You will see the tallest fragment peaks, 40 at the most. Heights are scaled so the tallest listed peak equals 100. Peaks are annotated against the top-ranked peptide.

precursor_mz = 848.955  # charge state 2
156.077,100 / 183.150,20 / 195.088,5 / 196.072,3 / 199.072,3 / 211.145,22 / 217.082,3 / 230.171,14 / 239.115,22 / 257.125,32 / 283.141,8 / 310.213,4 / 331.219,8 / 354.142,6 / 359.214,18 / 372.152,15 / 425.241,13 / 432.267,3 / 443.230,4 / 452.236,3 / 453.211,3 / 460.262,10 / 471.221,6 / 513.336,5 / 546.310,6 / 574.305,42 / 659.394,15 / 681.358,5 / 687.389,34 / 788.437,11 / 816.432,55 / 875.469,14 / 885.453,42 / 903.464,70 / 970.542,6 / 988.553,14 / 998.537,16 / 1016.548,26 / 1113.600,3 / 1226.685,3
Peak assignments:
156.077	y1 +H
257.125	y2 +T
372.152	y3 +D
471.221	y4 +V
681.358	y6 +PL
359.214	b1 +(tmt)-E
460.262	b2 +T
574.305	b3 +N
687.389	b4 +L
816.432	b5 +E
903.464	b6 +S
1016.548	b7 +L
1113.600	b8 +P
1226.685	b9 +L
239.115	y2-H2O
354.142	y3-H2O
453.211	y4-H2O
885.453	b6-H2O
998.537	b7-H2O
331.219	a1
432.267	a2
546.310	a3
659.394	a4
788.437	a5
875.469	a6
988.553	a7
183.150	int LP-CO
199.072	int ES-H2O
211.145	int LP
217.082	int ES
310.213	int PLV
425.241	int PLVD
230.171	intact tag
Ranked matches:
1) (tmt)-ETNLESLPLVDTH	99%
Modified residues: a TMT 6/10/11-plex tag on the N-terminus | Calculated monoisotopic mass: 1695.8882 Da | Matched intensity: 95% | Bonds covered: 12 of 12 | Source protein: Vimentin (Vim, P20152) | Position in protein: 425-437 | Neutral mass: 1695.895 Da

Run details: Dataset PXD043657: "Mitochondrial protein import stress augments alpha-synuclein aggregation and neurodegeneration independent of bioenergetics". The sample was taken from Mus musculus. Sample conditions: material: spinal cord, Triton X-100 insoluble fraction; extract: 0.5% Triton X-100 insoluble fraction. Peptides were produced with trypsin as the protease. Mass spectrometer used: Orbitrap Fusion Lumos.